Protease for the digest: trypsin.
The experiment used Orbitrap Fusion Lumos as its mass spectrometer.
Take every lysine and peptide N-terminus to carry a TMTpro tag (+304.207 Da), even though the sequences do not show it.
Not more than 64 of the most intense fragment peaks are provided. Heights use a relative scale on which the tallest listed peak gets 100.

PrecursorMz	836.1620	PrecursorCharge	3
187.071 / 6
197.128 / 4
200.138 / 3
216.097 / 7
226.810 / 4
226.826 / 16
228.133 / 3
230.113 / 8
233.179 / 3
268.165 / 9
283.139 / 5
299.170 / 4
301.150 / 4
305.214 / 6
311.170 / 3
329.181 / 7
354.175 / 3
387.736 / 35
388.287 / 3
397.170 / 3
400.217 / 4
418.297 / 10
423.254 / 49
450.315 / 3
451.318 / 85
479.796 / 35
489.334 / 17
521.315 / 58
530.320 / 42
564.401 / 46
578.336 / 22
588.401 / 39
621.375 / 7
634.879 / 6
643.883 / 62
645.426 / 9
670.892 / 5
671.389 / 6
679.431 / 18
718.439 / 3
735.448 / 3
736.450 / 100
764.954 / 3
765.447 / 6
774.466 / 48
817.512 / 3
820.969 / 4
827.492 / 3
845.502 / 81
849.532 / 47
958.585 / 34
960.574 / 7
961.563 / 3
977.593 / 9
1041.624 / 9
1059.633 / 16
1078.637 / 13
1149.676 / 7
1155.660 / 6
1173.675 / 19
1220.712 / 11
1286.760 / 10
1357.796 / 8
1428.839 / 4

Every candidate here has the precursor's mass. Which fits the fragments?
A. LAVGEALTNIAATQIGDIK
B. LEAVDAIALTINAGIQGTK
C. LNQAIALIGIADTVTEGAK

LAVGEALTNIAATQIGDIK, option A. Matched b and y ions stand at 21 for A, 2 for B and 2 for C.

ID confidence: high, 99%
Fragment matches:
451.318  y1
564.401  y2
679.431  y3
736.450  y4
849.532  y5
977.593  y6
1078.637  y7
1149.676  y8
1220.712  y9
418.297  b1
489.334  b2
588.401  b3
645.426  b4
774.466  b5
845.502  b6
958.585  b7
1059.633  b8
1173.675  b9
1286.760  b10
1357.796  b11
1428.839  b12
718.439  y4-H2O
960.574  y6-NH3
827.492  b6-H2O
1041.624  b8-H2O
1155.660  b9-H2O
817.512  a6
187.071  GE internal
200.138  NI-CO internal
216.097  TN internal
228.133  NI internal
230.113  TQ internal
283.139  ATQ-H2O internal
299.170  NIA internal
301.150  ATQ internal
311.170  LTN-H2O internal
329.181  LTN internal
400.217  ALTN internal
305.214  intact tag